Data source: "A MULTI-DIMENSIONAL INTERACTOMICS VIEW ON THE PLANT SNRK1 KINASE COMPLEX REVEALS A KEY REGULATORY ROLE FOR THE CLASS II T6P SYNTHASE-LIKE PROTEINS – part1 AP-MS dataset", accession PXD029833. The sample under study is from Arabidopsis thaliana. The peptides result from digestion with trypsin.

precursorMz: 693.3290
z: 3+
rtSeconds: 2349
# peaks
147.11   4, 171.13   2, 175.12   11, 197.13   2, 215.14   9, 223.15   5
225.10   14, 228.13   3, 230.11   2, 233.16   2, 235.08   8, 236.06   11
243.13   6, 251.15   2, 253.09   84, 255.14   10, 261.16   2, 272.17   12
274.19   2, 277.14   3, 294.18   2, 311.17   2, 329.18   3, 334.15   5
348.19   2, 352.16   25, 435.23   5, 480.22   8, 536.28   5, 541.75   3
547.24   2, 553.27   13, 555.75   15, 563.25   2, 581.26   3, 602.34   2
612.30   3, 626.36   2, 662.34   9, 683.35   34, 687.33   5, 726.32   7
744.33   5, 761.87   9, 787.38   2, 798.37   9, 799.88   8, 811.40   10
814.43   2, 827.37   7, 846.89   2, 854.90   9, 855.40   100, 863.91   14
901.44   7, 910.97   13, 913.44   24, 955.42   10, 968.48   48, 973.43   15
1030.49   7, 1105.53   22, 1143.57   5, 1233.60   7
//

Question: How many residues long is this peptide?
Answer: Residue count: 17.

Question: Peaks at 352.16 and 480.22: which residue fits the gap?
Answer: The peaks are 128.06 apart, matching glutamine (Q) with residue mass 128.06.

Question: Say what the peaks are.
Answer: 175.12 (y1 +R), 272.17 (y2 +P), 435.23 (y3 +Y), 536.28 (y4 +T), 683.35 (y5 +F), 798.37 (y6 +D), 855.40 (y7 +G), 968.48 (y8 +I), 1105.53 (y9 +H), 553.27 (y9^2), 1233.60 (y10 +Q), 799.88 (y13^2 +TYT), 863.91 (y14^2 +Q), 913.44 (y15^2 +V), 253.09 (b2 +DH), 352.16 (b3 +V), 480.22 (b4 +Q), 581.26 (b5 +T), 744.33 (b6 +Y), 973.43 (b8 +TQ), 555.75 (b9^2 +H), 612.30 (b10^2 +I), 255.14 (y2-17), 854.90 (y14-18^2), 235.08 (b2-18), 334.15 (b3-18), 563.25 (b5-18), 726.32 (b6-18), 955.42 (b8-18), 225.10 (a2), 687.33 (parent-18^3), 223.15 (internal HI-28), 228.13 (internal VQ), 230.11 (internal QT), 251.15 (internal HI), 311.17 (internal VQT-18), 329.18 (internal VQT)

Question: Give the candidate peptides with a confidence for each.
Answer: DHVQTYTQHIGDFTYPR [99%]

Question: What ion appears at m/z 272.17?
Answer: The ion y2 gives the peak at m/z 272.17; it corresponds to the last 2 residues (PR), charge 1+.

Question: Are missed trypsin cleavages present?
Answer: No missed cleavages.